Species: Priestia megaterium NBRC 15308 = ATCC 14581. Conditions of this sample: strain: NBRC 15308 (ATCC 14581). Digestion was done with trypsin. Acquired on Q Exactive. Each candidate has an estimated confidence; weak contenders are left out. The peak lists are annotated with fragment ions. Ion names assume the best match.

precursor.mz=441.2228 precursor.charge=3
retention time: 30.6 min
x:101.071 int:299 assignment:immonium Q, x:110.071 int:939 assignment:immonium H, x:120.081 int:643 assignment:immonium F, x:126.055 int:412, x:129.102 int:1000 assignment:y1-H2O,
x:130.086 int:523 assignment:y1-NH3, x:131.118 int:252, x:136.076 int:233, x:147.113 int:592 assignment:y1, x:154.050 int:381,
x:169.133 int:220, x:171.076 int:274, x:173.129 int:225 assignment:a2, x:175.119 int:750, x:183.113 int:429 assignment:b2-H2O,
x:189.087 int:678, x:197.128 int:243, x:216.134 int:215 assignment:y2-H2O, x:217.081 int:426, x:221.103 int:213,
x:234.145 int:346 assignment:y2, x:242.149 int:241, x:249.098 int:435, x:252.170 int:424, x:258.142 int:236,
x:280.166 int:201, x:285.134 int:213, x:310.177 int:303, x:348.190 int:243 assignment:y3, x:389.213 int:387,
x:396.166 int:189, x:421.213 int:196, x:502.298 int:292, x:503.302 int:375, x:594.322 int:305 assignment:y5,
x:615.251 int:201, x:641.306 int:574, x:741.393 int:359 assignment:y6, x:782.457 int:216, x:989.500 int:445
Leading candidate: ISDQHFVFNSK
How sure: 0.99
Mods: none
Precursor error: +0.2 ppm
Share of listed intensity explained: 40%
Bonds covered: 5 of 10
Source protein: CBS domain protein (BG04_3487, A0A0B6AIG5)
Position in protein: 357-367
Protein's organism: Priestia megaterium